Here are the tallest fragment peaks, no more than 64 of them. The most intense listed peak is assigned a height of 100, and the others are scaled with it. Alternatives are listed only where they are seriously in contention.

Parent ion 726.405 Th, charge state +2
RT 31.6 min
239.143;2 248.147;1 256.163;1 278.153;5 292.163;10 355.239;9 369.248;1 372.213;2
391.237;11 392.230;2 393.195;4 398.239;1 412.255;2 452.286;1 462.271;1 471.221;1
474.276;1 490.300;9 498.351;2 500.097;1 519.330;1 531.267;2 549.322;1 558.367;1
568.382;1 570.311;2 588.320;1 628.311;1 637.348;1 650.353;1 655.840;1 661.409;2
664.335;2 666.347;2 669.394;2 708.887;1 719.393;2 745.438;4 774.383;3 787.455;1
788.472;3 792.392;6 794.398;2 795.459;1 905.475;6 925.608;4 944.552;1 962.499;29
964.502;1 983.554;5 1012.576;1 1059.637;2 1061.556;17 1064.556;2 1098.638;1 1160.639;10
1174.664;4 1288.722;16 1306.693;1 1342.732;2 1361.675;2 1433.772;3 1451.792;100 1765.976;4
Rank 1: YKVVGLQTAVDMK (0.99)
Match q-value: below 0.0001
Peaks accounted for:
239.143;2[unassigned] 248.147;1[unassigned] 256.163;1[unassigned] 278.153;5[y2] 292.163;10[b2] 355.239;9[unassigned] 369.248;1[internal-VVGL] 372.213;2[unassigned]
391.237;11[b3] 392.230;2[unassigned] 393.195;4[unassigned] 398.239;1[internal-VGLQ] 412.255;2[unassigned] 452.286;1[unassigned] 462.271;1[unassigned] 471.221;1[unassigned]
474.276;1[unassigned] 490.300;9[b4] 498.351;2[unassigned] 500.097;1[unassigned] 519.330;1[unassigned] 531.267;2[unassigned] 549.322;1[unassigned] 558.367;1[unassigned]
568.382;1[unassigned] 570.311;2[unassigned] 588.320;1[unassigned] 628.311;1[unassigned] 637.348;1[unassigned] 650.353;1[unassigned] 655.840;1[unassigned] 661.409;2[unassigned]
664.335;2[y6] 666.347;2[unassigned] 669.394;2[unassigned] 708.887;1[unassigned] 719.393;2[unassigned] 745.438;4[unassigned] 774.383;3[y7-18] 787.455;1[unassigned]
788.472;3[b7] 792.392;6[y7] 794.398;2[unassigned] 795.459;1[unassigned] 905.475;6[y8] 925.608;4[unassigned] 944.552;1[unassigned] 962.499;29[y9]
964.502;1[unassigned] 983.554;5[unassigned] 1012.576;1[unassigned] 1059.637;2[b10] 1061.556;17[y10] 1064.556;2[unassigned] 1098.638;1[unassigned] 1160.639;10[y11]
1174.664;4[b11] 1288.722;16[y12] 1306.693;1[unassigned] 1342.732;2[unassigned] 1361.675;2[unassigned] 1433.772;3[unassigned] 1451.792;100[parent] 1765.976;4[unassigned]

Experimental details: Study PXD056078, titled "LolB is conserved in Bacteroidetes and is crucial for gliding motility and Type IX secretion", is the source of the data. The material is from Flavobacterium johnsoniae. Peptides were produced with trypsin as the protease. The mass spectrometer used for acquisition was timsTOF Pro.